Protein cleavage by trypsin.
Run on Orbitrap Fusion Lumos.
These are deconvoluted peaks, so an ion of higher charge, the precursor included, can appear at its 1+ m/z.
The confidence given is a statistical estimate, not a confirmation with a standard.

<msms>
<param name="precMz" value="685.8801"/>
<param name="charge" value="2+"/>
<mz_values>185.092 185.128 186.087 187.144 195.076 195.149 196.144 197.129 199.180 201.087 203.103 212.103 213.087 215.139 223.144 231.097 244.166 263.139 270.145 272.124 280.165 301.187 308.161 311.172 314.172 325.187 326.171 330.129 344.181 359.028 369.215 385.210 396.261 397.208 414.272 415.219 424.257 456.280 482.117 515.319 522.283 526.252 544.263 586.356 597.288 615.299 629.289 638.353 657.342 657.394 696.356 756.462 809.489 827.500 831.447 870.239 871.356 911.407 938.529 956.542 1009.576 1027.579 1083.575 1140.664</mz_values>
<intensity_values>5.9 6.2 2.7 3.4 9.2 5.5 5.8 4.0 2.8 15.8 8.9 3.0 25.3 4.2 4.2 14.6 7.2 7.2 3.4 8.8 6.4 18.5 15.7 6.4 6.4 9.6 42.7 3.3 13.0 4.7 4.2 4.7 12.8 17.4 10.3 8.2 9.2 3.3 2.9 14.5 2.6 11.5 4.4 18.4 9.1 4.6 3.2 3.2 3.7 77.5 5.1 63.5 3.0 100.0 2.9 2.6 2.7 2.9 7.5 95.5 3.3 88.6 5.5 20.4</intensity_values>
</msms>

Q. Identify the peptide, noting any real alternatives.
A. {"ETLAEAVAATLGPK": 0.99}

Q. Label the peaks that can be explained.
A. y2 244.17 | y3 301.19 | y4 414.27 | y5 515.32 | y6 586.36 | y7 657.39 | y8 756.46 | y9 827.50 | y10 956.54 | y11 1027.58 | y12 1140.66 | b2 231.10 | b3 344.18 | b4 415.22 | b5 544.26 | b6 615.30 | y4-H2O 396.26 | y9-H2O 809.49 | y10-H2O 938.53 | y11-H2O 1009.58 | b2-H2O 213.09 | b3-H2O 326.17 | b4-H2O 397.21 | b5-H2O 526.25 | b6-H2O 597.29 | b7-H2O 696.36 | a2 203.10 | internal LA 185.13 | internal TL-CO 187.14 | internal TL-H2O 197.13 | internal AE 201.09 | internal TL 215.14 | internal AEA 272.12 | internal LAE 314.17 | internal TLGP 369.22 | internal LAEA 385.21

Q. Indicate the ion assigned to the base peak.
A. m/z 827.500 is y9: the last 9 residues (AVAATLGPK), charge 1+.

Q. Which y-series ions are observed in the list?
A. y2, y3, y4, y5, y6, y7, y8, y9, y10, y11 and y12.

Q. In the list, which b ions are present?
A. b2, b3, b4, b5 and b6.